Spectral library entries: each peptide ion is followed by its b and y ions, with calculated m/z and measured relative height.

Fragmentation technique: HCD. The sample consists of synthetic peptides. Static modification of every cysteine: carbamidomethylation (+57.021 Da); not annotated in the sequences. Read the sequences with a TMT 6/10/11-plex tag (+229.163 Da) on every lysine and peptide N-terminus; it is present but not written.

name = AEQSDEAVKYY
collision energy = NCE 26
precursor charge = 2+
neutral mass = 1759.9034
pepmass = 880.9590
|Ion m/z|abundance|label|
|-----|-----|-----|
|790.422|999|b10(2+)|
|708.890|889|b9(2+)|
|1001.551|480|y6|
|760.367|440|b5|
|702.402|310|y3|
|1059.516|310|b8|
|430.250|250|b2|
|889.410|230|b6|
|1331.668|220|y9|
|960.447|200|b7|
|1203.609|190|y8|
|1460.711|190|y10|
|558.308|130|b3|
|801.471|120|y4|
|1116.578|120|y7|
|301.207|90|b1|
|645.341|60|b4|

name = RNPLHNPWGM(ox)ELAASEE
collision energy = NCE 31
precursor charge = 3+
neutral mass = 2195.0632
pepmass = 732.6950
|Ion m/z|abundance|label|
|-----|-----|-----|
|789.396|999|b11(2+)|
|881.456|916|b13(2+)|
|845.938|583|b12(2+)|
|916.975|541|b14(2+)|
|148.060|250|y1|
|960.491|250|b15(2+)|
|481.280|208|b6(2+)|
|364.135|166|y3|
|597.367|166|b3|
|622.846|166|b8(2+)|
|724.875|166|b10(2+)|
|651.357|125|b9(2+)|
|1025.012|125|b16(2+)|
|277.103|83|y2|
|424.259|83|b5(2+)|
|529.806|83|b7(2+)|
|435.172|42|y4|
|1244.685|42|b8|

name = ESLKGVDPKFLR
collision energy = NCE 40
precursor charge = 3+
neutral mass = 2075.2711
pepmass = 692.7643
|Ion m/z|abundance|label|
|-----|-----|-----|
|445.295|999|y5(2+)|
|889.582|649|y5|
|594.355|430|b7(2+)|
|175.119|330|y1|
|1187.704|160|b7|
|359.213|150|b1|
|446.245|120|b2|
|559.329|80|b3|
|458.797|50|b4(2+)|
|288.203|40|y2|
|435.271|40|y3|
|487.308|40|b5(2+)|
|536.842|40|b6(2+)|
|916.587|40|b4|
|759.482|30|y9(2+)|
|859.540|30|y11(2+)|
|951.587|30|b11(2+)|
|895.045|20|b10(2+)|
|973.608|20|b5|
|816.024|10|y10(2+)|
|821.511|10|b9(2+)|
|1004.609|10|y6|
|1072.677|10|b6|
|1160.699|10|y8|

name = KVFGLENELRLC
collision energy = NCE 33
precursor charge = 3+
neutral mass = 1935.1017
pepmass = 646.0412
|Ion m/z|abundance|label|
|-----|-----|-----|
|688.403|999|b8(2+)|
|561.318|589|y4|
|566.860|450|b6(2+)|
|417.286|390|b3(2+)|
|623.882|350|b7(2+)|
|343.752|300|b2(2+)|
|445.797|270|b4(2+)|
|502.339|270|b5(2+)|
|294.218|250|b1(2+)|
|179.048|210|y1|
|804.403|200|y6|
|744.945|180|b9(2+)|
|1103.551|170|y9|
|292.133|160|y2|
|933.446|130|y7|
|1250.620|110|y10|
|690.360|60|y5|
|1349.688|60|y11|
|448.234|50|y3|
|1046.530|40|y8|
|686.497|30|b2|
|822.995|30|b10(2+)|

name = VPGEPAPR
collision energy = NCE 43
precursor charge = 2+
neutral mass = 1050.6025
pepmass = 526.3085
|Ion m/z|abundance|label|
|-----|-----|-----|
|440.262|999|y4|
|723.378|929|y7|
|329.239|889|b1|
|612.355|480|b4|
|175.119|240|y1|
|272.172|200|y2|
|483.313|100|b3|
|626.326|70|y6|
|780.445|70|b6|
|709.408|30|b5|
|343.209|20|y3|
|569.304|20|y5|

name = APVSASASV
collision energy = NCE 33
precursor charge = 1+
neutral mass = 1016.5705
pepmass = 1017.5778
|Ion m/z|abundance|label|
|-----|-----|-----|
|301.207|999|b1|
|497.328|400|b3|
|584.361|380|b4|
|655.398|330|b5|
|742.430|320|b6|
|717.378|230|y8|
|813.467|230|b7|
|398.260|150|b2|
|900.499|140|b8|
|205.118|30|y2|
|521.257|30|y6|
|276.155|10|y3|
|363.187|10|y4|
|434.225|10|y5|

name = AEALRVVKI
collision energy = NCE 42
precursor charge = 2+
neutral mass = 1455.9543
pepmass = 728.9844
|Ion m/z|abundance|label|
|-----|-----|-----|
|430.250|999|b2|
|489.360|856|y2|
|301.207|714|b1|
|501.287|714|b3|
|614.371|714|b4|
|687.497|571|y4|
|514.363|428|y7(2+)|
|588.428|428|y3|
|663.437|285|b8(2+)|
|770.472|285|b5|
|843.598|143|y5|
|869.541|143|b6|
|968.609|143|b7|
|1027.719|143|y7|

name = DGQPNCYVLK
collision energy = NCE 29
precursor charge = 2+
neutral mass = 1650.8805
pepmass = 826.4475
|Ion m/z|abundance|label|
|-----|-----|-----|
|530.277|999|b3|
|1122.618|859|y7|
|376.276|480|y1|
|345.197|370|b1|
|489.360|310|y2|
|1276.619|300|b9|
|1163.535|240|b8|
|1307.698|220|y9|
|588.428|130|y3|
|1064.467|120|b7|
|402.219|110|b2|
|901.404|100|b6|
|751.492|90|y4|
|741.373|70|b5|
|911.522|40|y5|
|561.813|30|y7(2+)|
|627.330|30|b4|

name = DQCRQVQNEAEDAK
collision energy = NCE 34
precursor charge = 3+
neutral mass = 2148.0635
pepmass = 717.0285
|Ion m/z|abundance|label|
|-----|-----|-----|
|447.313|999|y2|
|851.886|869|b12(2+)|
|694.333|669|b9(2+)|
|762.419|380|y5|
|345.197|370|b1|
|562.340|310|y3|
|902.944|290|y13(2+)|
|691.382|270|y4|
|729.852|250|b10(2+)|
|794.373|240|b11(2+)|
|376.276|200|y1|
|395.197|170|b4(2+)|
|629.812|170|b8(2+)|
|572.790|160|b7(2+)|
|680.849|120|y10(2+)|
|459.227|100|b5(2+)|
|508.761|90|b6(2+)|
|891.462|90|y6|
|1005.505|90|y7|
|887.405|80|b13(2+)|
|473.256|70|b2|
|633.286|40|b3|
|838.915|40|y12(2+)|
|789.388|30|b4|
|1016.514|30|b6|
|758.899|20|y11(2+)|

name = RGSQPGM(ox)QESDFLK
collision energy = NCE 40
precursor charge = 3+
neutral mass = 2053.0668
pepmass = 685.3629
|Ion m/z|abundance|label|
|-----|-----|-----|
|376.276|999|y1|
|636.428|679|y3|
|489.360|639|y2|
|406.732|509|b6(2+)|
|838.487|509|y5|
|658.383|470|b4|
|751.455|280|y4|
|967.530|230|y6|
|329.695|220|b4(2+)|
|812.458|220|b6|
|378.222|130|b5(2+)|
|530.325|120|b3|
|386.271|90|b1|
|480.250|90|b7(2+)|
|709.830|90|b11(2+)|
|1095.588|70|y7|
|265.666|50|b3(2+)|
|544.279|50|b8(2+)|
|608.801|50|b9(2+)|
|755.436|30|b5|
|959.493|30|b7|
|193.639|20|b1(2+)|
|1678.806|20|b13|
|1418.653|10|b11|

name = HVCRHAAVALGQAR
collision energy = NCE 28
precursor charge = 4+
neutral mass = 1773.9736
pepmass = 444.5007
|Ion m/z|abundance|label|
|-----|-----|-----|
|616.338|999|b9(2+)|
|431.236|969|y4|
|531.285|799|b7(2+)|
|580.819|639|b8(2+)|
|354.526|430|b7(3+)|
|544.320|380|y5|
|615.357|260|y6|
|387.548|220|b8(3+)|
|411.228|190|b9(3+)|
|330.847|160|b6(3+)|
|495.766|140|b6(2+)|
|374.215|100|y3|
|272.664|80|y5(2+)|
|460.248|80|b5(2+)|
|246.156|60|y2|
|175.119|40|y1|
|672.880|40|b10(2+)|
|714.426|40|y7|
|307.168|20|b5(3+)|
|367.229|20|b1|
|216.122|10|y4(2+)|
|308.182|10|y6(2+)|
|391.718|10|b4(2+)|
|701.390|10|b11(2+)|

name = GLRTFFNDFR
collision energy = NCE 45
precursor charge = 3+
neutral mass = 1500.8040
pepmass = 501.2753
|Ion m/z|abundance|label|
|-----|-----|-----|
|322.187|999|y2|
|175.119|455|y1|
|287.192|152|b1|
|400.276|126|b2|
|533.306|76|b7(2+)|
|698.326|76|y5|
|278.692|63|b3(2+)|
|590.819|63|b8(2+)|
|551.257|51|y4|
|329.216|38|b4(2+)|
|402.750|38|b5(2+)|
|476.284|38|b6(2+)|
|845.394|38|y6|
|946.442|38|y7|
|437.214|25|y3|

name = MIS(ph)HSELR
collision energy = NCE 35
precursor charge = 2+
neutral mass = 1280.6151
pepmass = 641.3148
|Ion m/z|abundance|label|
|-----|-----|-----|
|641.337|999|y5|
|288.203|270|y2|
|175.119|200|y1|
|361.211|110|b1|
|474.295|60|b2|
|504.278|30|y4|
|417.246|20|y3|